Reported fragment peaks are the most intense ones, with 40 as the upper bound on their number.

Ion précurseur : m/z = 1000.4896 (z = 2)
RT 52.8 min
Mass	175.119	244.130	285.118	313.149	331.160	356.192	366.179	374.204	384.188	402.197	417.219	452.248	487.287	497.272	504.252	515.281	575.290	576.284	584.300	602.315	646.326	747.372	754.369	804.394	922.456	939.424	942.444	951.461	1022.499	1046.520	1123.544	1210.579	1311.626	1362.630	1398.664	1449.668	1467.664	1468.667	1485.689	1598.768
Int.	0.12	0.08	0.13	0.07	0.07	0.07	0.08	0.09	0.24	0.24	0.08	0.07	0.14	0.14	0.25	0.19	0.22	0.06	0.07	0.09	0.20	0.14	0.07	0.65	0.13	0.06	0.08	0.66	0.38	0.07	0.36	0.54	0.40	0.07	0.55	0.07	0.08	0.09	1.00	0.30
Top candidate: SGVSALSSTSTAFGTAASNQR (secure, 99%)
Monoisotopic mass: 1998.9607 Da | Error: +2.0 ppm | Cleavages seen: 17 of 20 | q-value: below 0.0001 | Observed mass: 1998.965 Da
Labelled peaks: y1 175.12, y3 417.22, y4 504.25, y5 575.29, y6 646.33, y7 747.37, y8 804.39, y9 951.46, y10 1022.50, y11 1123.54, y12 1210.58, y13 1311.63, y14 1398.66, y15 1485.69, y16 1598.77, b3 244.13, b4 331.16, b5 402.20, b6 515.28, b7 602.32, y15-17 1468.67, b4-18 313.15, b5-18 384.19, b6-18 497.27, b7-18 584.30, a5 374.20, a6 487.29

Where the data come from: Organism(s): Nasonia vitripennis. Peptides were produced with trypsin as the protease. Spectra from Q Exactive HF.